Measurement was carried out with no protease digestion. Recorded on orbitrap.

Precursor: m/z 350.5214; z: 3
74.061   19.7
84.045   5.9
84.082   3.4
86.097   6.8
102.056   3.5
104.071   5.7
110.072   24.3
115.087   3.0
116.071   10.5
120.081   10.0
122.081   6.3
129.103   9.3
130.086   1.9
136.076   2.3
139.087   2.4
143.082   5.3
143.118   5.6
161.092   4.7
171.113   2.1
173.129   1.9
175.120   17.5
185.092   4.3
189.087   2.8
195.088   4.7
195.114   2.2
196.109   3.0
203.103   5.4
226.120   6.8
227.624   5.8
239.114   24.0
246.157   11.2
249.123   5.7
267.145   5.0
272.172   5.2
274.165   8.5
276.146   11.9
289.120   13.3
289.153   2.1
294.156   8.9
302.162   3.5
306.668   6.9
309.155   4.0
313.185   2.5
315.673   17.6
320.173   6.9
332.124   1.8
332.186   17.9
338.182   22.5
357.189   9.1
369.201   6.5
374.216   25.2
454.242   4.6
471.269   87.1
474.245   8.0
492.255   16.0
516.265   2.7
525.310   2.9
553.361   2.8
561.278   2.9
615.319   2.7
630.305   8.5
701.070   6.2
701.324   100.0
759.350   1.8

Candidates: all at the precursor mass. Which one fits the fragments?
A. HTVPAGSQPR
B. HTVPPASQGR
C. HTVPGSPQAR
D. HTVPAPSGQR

C, i.e. HTVPGSPQAR.

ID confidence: confident
Fragment assignments: 175.12: y1, 246.16: y2, 374.22: y3, 471.27: y4, 615.32: y6, 239.11: b2, 338.18: b3, 492.26: b5, 357.19: y3-NH3, 454.24: y4-NH3, 227.62: y4-NH3++, 320.17: b3-H2O, 474.25: b5-H2O, 561.28: b6-H2O, 185.09: internal SP, 226.12: internal PQ, 74.06: immonium T, 84.05: immonium Q-NH3, 110.07: immonium H